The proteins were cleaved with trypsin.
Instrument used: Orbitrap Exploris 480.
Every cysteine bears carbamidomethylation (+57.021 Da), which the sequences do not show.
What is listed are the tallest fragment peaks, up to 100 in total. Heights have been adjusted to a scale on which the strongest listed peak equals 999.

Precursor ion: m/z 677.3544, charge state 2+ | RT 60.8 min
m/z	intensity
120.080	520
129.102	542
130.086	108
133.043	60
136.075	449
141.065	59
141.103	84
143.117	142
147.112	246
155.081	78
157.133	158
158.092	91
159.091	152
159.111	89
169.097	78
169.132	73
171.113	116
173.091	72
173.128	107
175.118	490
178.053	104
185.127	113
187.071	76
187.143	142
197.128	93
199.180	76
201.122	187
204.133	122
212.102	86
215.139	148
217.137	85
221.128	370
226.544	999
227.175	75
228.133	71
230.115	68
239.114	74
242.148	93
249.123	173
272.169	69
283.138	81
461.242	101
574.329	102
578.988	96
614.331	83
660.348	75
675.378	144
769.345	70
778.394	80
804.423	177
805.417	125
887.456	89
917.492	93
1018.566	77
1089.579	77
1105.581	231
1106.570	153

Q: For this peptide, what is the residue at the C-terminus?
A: Arginine, symbol R.

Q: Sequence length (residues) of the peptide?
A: A total of 12 residues.

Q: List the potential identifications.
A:
1) TFSTLETLTNAR 0.99

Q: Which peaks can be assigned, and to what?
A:
m/z 120.080: imm. F
m/z 158.092: y1-NH3
m/z 175.118: y1
m/z 221.128: a2
m/z 249.123: b2
m/z 461.242: y4
m/z 574.329: y5
m/z 675.378: y6
m/z 804.423: y7
m/z 917.492: y8
m/z 1105.581: y10

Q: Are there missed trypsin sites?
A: No missed cleavages.

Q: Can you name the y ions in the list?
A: y1, y4, y5, y6, y7, y8 and y10.